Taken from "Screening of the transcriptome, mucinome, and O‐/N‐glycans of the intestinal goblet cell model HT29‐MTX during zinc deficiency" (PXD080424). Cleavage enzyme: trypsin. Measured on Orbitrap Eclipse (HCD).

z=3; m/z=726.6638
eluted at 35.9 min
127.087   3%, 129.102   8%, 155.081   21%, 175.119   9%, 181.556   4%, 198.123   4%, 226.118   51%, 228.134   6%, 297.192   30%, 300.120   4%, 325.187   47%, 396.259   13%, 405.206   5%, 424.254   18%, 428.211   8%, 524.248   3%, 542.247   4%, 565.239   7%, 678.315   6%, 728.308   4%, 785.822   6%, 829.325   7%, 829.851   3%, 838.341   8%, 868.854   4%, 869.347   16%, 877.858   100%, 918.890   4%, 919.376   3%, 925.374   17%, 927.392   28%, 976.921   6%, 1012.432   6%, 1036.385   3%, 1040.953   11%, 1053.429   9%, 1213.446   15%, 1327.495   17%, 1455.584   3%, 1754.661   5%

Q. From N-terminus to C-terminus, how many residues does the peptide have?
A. The peptide is 19 residues long.

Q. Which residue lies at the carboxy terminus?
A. R (arginine).

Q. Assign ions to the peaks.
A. {"y1 +R": 175.119, "y3 +TE": 405.206, "y4 +C(+57.02)": 565.239, "y5 +L": 678.315, "y6 +C(+57.02)": 838.341, "y7 +S": 925.374, "y8 +Q": 1053.429, "y9 +C(+57.02)": 1213.446, "y10 +N": 1327.495, "y11 +K": 1455.584, "y11^2+": 728.308, "y12^2+ +D": 785.822, "y13^2+ +S": 829.325, "y14^2+ +P": 877.858, "y15^2+ +V": 927.392, "y16^2+ +V": 976.921, "y17^2+ +A": 1012.432, "y18^2+ +G": 1040.953, "b2 +PG": 155.081, "b3 +A": 226.118, "b4 +V": 325.187, "b5 +V": 424.254, "y14-H2O^2+": 868.854, "y14-NH3^2+": 869.347, "y15-NH3^2+": 918.890, "a2": 127.087, "a3": 198.123, "a4": 297.192, "a5": 396.259, "int. GAV": 228.134, "int. PSDK": 428.211}

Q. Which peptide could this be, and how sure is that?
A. PGAVVPSDKNC(+57.02)QSC(+57.02)LC(+57.02)TER [confident, 99%]

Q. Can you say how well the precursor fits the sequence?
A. The calculated m/z equals 726.6627; accordingly, the error equals +1.5 ppm.